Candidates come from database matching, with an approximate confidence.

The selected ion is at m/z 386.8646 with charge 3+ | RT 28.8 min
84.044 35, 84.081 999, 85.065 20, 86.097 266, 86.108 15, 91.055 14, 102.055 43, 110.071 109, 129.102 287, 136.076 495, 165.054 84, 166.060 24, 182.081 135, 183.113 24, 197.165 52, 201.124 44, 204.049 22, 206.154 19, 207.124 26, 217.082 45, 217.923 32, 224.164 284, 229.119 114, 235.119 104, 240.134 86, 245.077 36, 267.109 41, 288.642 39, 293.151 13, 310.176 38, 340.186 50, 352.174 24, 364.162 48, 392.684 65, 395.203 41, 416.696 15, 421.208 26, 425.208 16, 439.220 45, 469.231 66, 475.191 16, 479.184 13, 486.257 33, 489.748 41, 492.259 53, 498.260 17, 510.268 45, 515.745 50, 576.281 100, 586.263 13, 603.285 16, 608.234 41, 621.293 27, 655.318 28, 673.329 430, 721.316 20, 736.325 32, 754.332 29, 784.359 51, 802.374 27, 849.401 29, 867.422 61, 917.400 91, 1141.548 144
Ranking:
- KLDEPHEKY (very strong)
Mods: none; Formula: C52H79N13O17; Monoisotopic mass: 1157.5717 Da; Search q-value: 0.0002; Source protein: Ras GTPase-activating protein 2 (RASA2, Q15283); Location: 820-828; Organism: Homo sapiens
Fragment assignments:
84.044 35 <imm(E-H2O)>, 84.081 999 <imm(K-NH3)>, 85.065 20 <?>, 86.097 266 <imm(L/I)>, 86.108 15 <?>, 91.055 14 <?>, 102.055 43 <imm(E)>, 110.071 109 <imm(H)>, 129.102 287 <?>, 136.076 495 <imm(Y)>, 165.054 84 <?>, 166.060 24 <?>, 182.081 135 <y1>, 183.113 24 <?>, 197.165 52 <?>, 201.124 44 <int. LD-CO>, 204.049 22 <?>, 206.154 19 <?>, 207.124 26 <?>, 217.082 45 <int. DE-CO>, 217.923 32 <?>, 224.164 284 <?>, 229.119 114 <int. LD>, 235.119 104 <b4-NH3 2+>, 240.134 86 <?>, 245.077 36 <int. DE>, 267.109 41 <int. HE>, 288.642 39 <y4 2+>, 293.151 13 <y2-NH3>, 310.176 38 <y2>, 340.186 50 <b3-NH3>, 352.174 24 <b6-NH3 2+>, 364.162 48 <int. EPH>, 392.684 65 <y6-H2O 2+>, 395.203 41 <int. HEK>, 416.696 15 <b7-NH3 2+>, 421.208 26 <y3-H2O>, 425.208 16 <b7 2+>, 439.220 45 <y3>, 469.231 66 <b4-NH3>, 475.191 16 <?>, 479.184 13 <int. DEPH>, 486.257 33 <b4>, 489.748 41 <?>, 492.259 53 <int. PHEK>, 498.260 17 <?>, 510.268 45 <?>, 515.745 50 <y8 2+>, 576.281 100 <y4>, 586.263 13 <?>, 603.285 16 <?>, 608.234 41 <?>, 621.293 27 <?>, 655.318 28 <y5-H2O>, 673.329 430 <y5>, 721.316 20 <?>, 736.325 32 <?>, 754.332 29 <?>, 784.359 51 <y6-H2O>, 802.374 27 <y6>, 849.401 29 <?>, 867.422 61 <?>, 917.400 91 <y7>, 1141.548 144 <?>

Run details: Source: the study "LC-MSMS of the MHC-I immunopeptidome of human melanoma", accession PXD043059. Sample origin: Homo sapiens. Sample conditions: extract: MHC class I immunoprecipitated peptides. Digestion enzyme: none used. The mass spectrometer was orbitrap.